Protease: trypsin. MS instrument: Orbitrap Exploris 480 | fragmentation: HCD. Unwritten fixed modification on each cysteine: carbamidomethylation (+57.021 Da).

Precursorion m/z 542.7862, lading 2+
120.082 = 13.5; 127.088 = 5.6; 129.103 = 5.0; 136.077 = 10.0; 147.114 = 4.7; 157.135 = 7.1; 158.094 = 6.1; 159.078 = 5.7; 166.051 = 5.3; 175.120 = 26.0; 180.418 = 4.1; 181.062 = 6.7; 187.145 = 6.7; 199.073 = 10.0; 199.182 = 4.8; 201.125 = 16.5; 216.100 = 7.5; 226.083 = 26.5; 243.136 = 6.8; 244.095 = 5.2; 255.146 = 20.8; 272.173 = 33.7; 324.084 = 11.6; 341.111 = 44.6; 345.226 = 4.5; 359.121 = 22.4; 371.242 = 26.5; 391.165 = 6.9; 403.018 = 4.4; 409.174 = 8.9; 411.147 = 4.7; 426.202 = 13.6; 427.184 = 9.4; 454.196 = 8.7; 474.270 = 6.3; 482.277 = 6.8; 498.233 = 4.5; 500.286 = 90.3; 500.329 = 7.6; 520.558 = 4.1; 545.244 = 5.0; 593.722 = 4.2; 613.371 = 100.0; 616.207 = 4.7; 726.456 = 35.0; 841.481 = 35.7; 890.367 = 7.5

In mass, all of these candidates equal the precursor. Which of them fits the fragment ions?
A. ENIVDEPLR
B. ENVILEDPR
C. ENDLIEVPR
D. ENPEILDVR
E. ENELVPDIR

C. Matched b and y ions by option: 3 for A, 4 for B, 9 for C, 3 for D and 4 for E.

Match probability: 99%
Peak assignments: 175.120 [y1] | 272.173 [y2] | 371.242 [y3] | 500.286 [y4] | 613.371 [y5] | 726.456 [y6] | 841.481 [y7] | 244.095 [b2] | 359.121 [b3] | 158.094 [y1-NH3] | 255.146 [y2-NH3] | 482.277 [y4-H2O] | 226.083 [b2-H2O] | 341.111 [b3-H2O] | 454.196 [b4-H2O] | 216.100 [a2] | 243.136 [internal-IE]